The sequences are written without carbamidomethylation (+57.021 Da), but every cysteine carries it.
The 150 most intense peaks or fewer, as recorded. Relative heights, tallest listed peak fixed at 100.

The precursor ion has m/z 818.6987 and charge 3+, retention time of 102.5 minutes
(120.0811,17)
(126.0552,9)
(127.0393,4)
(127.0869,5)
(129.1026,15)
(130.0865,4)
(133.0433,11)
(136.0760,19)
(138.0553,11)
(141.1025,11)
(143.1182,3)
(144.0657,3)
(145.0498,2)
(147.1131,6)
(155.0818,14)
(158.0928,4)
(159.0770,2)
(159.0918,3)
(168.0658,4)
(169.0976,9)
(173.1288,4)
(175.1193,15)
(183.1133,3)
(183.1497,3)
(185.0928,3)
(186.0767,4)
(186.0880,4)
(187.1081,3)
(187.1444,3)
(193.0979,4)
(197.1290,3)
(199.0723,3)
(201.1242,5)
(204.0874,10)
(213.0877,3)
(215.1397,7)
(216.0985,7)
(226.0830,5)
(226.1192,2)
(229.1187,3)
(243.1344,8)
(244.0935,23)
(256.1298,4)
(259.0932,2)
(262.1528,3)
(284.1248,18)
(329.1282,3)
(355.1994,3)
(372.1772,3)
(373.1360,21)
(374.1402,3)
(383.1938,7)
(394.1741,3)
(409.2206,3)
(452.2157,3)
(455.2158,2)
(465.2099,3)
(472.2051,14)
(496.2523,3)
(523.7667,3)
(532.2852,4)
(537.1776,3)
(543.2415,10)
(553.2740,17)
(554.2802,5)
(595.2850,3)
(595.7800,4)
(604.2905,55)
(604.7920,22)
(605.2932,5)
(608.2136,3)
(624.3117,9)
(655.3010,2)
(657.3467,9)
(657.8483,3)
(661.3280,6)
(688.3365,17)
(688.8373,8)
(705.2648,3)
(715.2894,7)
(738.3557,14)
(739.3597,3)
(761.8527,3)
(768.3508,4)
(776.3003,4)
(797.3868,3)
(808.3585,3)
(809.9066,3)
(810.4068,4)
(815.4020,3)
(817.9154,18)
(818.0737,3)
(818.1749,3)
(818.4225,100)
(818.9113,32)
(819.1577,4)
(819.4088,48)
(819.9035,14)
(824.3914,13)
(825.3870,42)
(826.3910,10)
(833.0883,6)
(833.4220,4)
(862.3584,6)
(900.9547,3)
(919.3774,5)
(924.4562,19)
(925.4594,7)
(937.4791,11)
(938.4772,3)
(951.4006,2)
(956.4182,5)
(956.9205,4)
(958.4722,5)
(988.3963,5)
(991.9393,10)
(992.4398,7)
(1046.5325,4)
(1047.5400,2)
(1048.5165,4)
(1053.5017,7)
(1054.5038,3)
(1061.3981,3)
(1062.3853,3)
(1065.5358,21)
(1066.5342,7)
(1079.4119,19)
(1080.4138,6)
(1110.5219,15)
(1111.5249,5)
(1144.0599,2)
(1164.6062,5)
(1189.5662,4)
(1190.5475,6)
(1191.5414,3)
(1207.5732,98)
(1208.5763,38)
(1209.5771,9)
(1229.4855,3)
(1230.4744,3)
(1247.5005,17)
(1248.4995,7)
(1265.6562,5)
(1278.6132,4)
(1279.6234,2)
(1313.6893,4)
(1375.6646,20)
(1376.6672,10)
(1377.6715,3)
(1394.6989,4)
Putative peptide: NEEVAN[+0.9840]GFGCPAPGEVSNAGSFSR
Confidence: high, 95%
Modified residues: deamidation on N6 | Elemental formula: C102H152N30O39S | Matched intensity: 59% | Bonds covered: 21 of 23 | Protein match: Gasp (733010, Q1HPN5) | Neutral mass: 2453.074 Da
Peak assignments: 120.0811 is Imm-F | 127.0869 is internal PG-CO | 133.0433 is Imm-C(cam) | 141.1025 is internal PA-CO | 155.0818 is internal PG | 158.0928 is y1-NH3 | 169.0976 is internal PA | 175.1193 is y1 | 186.0880 is internal NA | 187.1081 is internal VS | 201.1242 is internal EV-CO | 216.0985 is a2 | 226.0830 is b2-H2O | 226.1192 is internal APG | 229.1187 is internal EV | 244.0935 is b2 | 259.0932 is internal EE | 262.1528 is y2 | 284.1248 is internal PGE | 329.1282 is internal CPA | 373.1360 is b3 | 374.1402 is b3 13C | 383.1938 is internal PGEV | 409.2206 is y3 | 452.2157 is internal PAPGE | 472.2051 is b4 | 496.2523 is y4 | 543.2415 is b5 | 553.2740 is y5 | 554.2802 is y5 13C | 595.2850 is y12-H2O^2+ | 595.7800 is y12-NH3^2+ | 604.2905 is y12^2+ | 604.7920 is y12^2+ 13C | 605.2932 is y12^2+ 13C2 | 624.3117 is y6 | 688.3365 is y14^2+ | 688.8373 is y14^2+ 13C | 715.2894 is b7 | 738.3557 is y7 | 739.3597 is y7 13C | 768.3508 is y15^2+ | 808.3585 is y8-NH3 | 825.3870 is y8 | 826.3910 is y8 13C | 862.3584 is b8 | 919.3774 is b9 | 924.4562 is y9 | 925.4594 is y9 13C | 956.4182 is y19^2+ | 956.9205 is y19^2+ 13C | 991.9393 is y20^2+ | 992.4398 is y20^2+ 13C | 1053.5017 is y10 | 1054.5038 is y10 13C | 1061.3981 is b10-H2O | 1062.3853 is b10-NH3 | 1079.4119 is b10 | 1080.4138 is b10 13C | 1110.5219 is y11 | 1111.5249 is y11 13C | 1189.5662 is y12-H2O | 1190.5475 is y12-NH3 | 1191.5414 is y12-NH3 13C | 1207.5732 is y12 | 1208.5763 is y12 13C | 1209.5771 is y12 13C2 | 1229.4855 is b12-H2O | 1247.5005 is b12 | 1248.4995 is b12 13C | 1278.6132 is y13 | 1279.6234 is y13 13C | 1375.6646 is y14 | 1376.6672 is y14 13C | 1377.6715 is y14 13C2

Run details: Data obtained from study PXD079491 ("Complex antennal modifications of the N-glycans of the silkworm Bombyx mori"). Source species: Bombyx mori. Experimental condition: extract: HILIC glycopeptide enrichment, trypsin in-solution digest. The protease used was trypsin. Acquired on Q Exactive HF with HCD.